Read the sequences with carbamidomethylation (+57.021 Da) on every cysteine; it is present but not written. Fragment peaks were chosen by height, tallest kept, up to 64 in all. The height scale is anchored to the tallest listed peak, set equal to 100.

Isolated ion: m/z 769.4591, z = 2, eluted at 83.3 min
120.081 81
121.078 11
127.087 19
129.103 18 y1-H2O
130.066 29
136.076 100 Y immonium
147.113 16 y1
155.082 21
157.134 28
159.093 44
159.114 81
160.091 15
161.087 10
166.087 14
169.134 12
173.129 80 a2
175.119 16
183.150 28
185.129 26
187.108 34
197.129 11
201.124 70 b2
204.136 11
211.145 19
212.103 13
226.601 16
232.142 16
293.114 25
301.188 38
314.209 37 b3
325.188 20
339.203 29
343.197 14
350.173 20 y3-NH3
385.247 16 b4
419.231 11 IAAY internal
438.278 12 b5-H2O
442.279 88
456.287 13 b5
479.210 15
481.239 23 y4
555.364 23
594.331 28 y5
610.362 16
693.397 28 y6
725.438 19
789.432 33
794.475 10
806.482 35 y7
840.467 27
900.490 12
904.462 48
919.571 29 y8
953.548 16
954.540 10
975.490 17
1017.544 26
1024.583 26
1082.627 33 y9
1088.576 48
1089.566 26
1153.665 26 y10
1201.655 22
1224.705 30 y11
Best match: SLIAAYLLVLNGYK, 0.98
Molecular formula: C74H120N16O19
Theoretical neutral mass: 1536.8916 Da
Intensity explained: 35%
Backbone bonds with an ion: 10 of 13
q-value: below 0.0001
Source protein: Rhodanese-like domain-containing protein 14, chloroplastic (At4g27700, Q94A65)
Protein positions: 186-199
Species: Arabidopsis thaliana
Order taken from the database: S1-L2, N11-Y13

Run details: Taxonomy: Arabidopsis thaliana. Conditions of this sample: strain: Col-0; genotype: wild type; treatment: 15N metabolic labelling. The digest was prepared with trypsin. How were the spectra acquired? On Orbitrap Exploris 240, using HCD.